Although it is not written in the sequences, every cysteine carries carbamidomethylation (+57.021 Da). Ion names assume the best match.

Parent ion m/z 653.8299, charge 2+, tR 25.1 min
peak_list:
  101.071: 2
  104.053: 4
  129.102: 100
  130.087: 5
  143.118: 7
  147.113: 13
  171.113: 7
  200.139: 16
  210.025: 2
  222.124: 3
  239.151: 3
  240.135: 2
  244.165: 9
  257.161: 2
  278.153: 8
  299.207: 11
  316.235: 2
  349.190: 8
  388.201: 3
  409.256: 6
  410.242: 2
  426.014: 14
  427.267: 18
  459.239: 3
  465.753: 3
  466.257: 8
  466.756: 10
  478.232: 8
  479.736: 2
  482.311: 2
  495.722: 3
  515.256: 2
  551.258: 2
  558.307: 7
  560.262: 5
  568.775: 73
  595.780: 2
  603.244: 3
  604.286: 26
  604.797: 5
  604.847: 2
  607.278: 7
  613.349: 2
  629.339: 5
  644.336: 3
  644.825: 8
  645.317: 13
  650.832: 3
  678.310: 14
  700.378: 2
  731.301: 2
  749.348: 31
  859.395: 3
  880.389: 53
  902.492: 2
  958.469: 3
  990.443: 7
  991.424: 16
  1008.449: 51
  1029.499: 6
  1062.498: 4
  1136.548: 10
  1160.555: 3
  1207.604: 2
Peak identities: y1+ at 147.113, y2+ at 278.153, y3+ at 349.190, y4+ at 478.232, y5+ at 607.278, y6+ at 678.310, y7+ at 749.348, y8+ at 880.389, y9+ at 1008.449, y10+ at 1136.548, y10++ at 568.775, y11++ at 604.286, b2+ at 171.113, b3+ at 299.207, b4+ at 427.267, b5+ at 558.307, b6+ at 629.339, b7+ at 700.378, b9+ at 958.469, b9++ at 479.736, b10+ at 1029.499, b10++ at 515.256, b11+ at 1160.555, y1-H2O+ at 129.102, y1-NH3+ at 130.087, y9-H2O+ at 990.443, y9-NH3+ at 991.424, y9-H2O++ at 495.722, y10-NH3++ at 560.262, y11-NH3++ at 595.780, b4-H2O+ at 409.256, b4-NH3+ at 410.242, a2+ at 143.118, prec-H2O++ at 644.825, prec-NH3++ at 645.317, AK internal at 200.139, KQ internal at 257.161, KQM internal at 388.201, AKQM internal at 459.239, Imm-Q at 101.071, Imm-M at 104.053
Best candidate: VAKQMAAEEAMK
Confidence: confident, 99%
Competing matches: none close
Modifications: none
Chemical formula: C54H95N15O18S2
Calculated monoisotopic mass: 1305.6421 Da
Error: +2.4 ppm
Cleavages seen: 11 of 11
Protein match: Double-stranded RNA-specific adenosine deaminase (ADAR, P55265)
Protein positions: 667-678
Order taken from the database: none

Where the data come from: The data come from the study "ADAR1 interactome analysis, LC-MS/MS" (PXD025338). The material is from Homo sapiens. The sample: strain: HEK-293T; material: cells. Digestion enzyme: trypsin. Fragmentation was carried out by HCD, with Q Exactive as the instrument.